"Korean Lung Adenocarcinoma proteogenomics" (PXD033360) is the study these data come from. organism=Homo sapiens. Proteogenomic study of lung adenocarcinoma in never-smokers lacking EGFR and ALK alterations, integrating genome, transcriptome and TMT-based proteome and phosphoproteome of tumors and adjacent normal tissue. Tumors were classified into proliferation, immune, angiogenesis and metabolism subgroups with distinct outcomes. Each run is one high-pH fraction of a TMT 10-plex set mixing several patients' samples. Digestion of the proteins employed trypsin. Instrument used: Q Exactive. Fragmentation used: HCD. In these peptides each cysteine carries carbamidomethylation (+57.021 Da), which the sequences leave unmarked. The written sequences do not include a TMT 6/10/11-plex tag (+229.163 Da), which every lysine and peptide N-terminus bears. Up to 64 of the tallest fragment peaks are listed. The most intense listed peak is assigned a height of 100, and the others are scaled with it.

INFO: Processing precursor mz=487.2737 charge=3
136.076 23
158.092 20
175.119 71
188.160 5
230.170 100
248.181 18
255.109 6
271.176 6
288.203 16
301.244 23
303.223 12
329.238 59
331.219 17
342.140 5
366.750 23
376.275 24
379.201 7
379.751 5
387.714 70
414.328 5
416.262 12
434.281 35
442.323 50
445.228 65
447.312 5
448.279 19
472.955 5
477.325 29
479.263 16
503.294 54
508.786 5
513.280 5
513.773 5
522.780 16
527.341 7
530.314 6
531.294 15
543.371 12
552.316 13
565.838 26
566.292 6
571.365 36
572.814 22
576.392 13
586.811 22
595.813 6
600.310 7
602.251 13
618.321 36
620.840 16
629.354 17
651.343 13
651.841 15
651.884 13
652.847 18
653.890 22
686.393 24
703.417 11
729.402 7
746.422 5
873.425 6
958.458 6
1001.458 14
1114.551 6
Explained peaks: 158.092 = y1-NH3, 175.119 = y1, 230.170 = whole tag, 271.176 = y2-NH3, 288.203 = y2, 301.244 = a1, 329.238 = b1, 379.201 = y6-NH3++, 387.714 = y6++, 414.328 = a2, 416.262 = y3, 442.323 = b2, 445.228 = y7++, 479.263 = b6++, 503.294 = y4, 513.773 = b7-H2O++, 522.780 = b7++, 543.371 = a3, 566.292 = y9++, 571.365 = b3, 586.811 = b8++, 600.310 = y5-H2O, 618.321 = y5, 686.393 = b4, 1001.458 = y8-NH3, 1114.551 = y9-NH3
Peptide call: VIEDRDSQLR
Chance of being right: 99%
Modifications: only the fixed ones | Calculated mass: 1458.7993 Da | Mass error: -0.1 ppm | Matched intensity: 60% | Bond coverage: 9 of 9 | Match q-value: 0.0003 | Source protein: Nuclear pore complex protein Nup93 (NUP93, Q8N1F7) | Position in protein: 777-786